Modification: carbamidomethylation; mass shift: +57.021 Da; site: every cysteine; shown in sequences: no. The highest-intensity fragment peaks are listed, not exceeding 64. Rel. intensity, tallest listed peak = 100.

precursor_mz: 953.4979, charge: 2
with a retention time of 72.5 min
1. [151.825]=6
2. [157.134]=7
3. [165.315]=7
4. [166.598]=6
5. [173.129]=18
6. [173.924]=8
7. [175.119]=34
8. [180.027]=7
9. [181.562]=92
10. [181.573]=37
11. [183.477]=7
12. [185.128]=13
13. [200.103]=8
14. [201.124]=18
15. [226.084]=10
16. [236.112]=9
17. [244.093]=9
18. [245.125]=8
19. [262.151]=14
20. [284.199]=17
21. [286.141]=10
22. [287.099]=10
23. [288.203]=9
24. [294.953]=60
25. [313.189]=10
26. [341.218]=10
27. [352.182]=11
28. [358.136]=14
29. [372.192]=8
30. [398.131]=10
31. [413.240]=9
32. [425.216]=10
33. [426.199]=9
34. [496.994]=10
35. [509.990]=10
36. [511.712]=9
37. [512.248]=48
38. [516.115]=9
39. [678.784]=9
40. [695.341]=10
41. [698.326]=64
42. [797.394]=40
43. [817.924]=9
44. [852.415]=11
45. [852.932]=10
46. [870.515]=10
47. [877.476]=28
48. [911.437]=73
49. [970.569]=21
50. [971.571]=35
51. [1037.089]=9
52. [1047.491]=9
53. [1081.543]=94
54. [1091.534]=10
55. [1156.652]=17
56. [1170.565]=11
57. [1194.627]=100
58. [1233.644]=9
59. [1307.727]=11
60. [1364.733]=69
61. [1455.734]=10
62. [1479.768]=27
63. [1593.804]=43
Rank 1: LAQNDGLLK[Acetyl]NVWSYSR (firm, 99%)
Modifications: acetylation on K9; Calculated monoisotopic mass: 1904.9745 Da; Precursor mass error: +3.6 ppm; Bond coverage: 13 of 15
Peak assignments: 175.12 (y1) | 262.15 (y2) | 425.22 (y3) | 512.25 (y4) | 698.33 (y5) | 797.39 (y6) | 911.44 (y7) | 1081.54 (y8) | 1194.63 (y9) | 1364.73 (y11) | 1479.77 (y12) | 1593.80 (y13) | 185.13 (b2) | 313.19 (b3) | 245.13 (y2-NH3) | 695.34 (b7-NH3) | 157.13 (a2) | 200.10 (internal-AQ) | 284.20 (internal-LK[Acetyl]) | 286.14 (internal-DGL) | 287.10 (internal-NDG) | 358.14 (internal-QND)

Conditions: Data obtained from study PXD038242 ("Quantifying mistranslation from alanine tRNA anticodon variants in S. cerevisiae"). The specimen is from Saccharomyces cerevisiae. The study measures how much alanine is wrongly incorporated into yeast proteins when cells express one of 57 alanine tRNAs with altered anticodons. Each strain carries a single-copy plasmid with one tRNA variant under doxycycline induction, and the proteome is analysed by LC-MS/MS to detect substitutions of the codon-specified amino acid by alanine. Recorded for this sample: material: cells; medium: medium lacking leucine and uracil. enzyme=trypsin. Spectra were recorded on Orbitrap Eclipse using HCD fragmentation.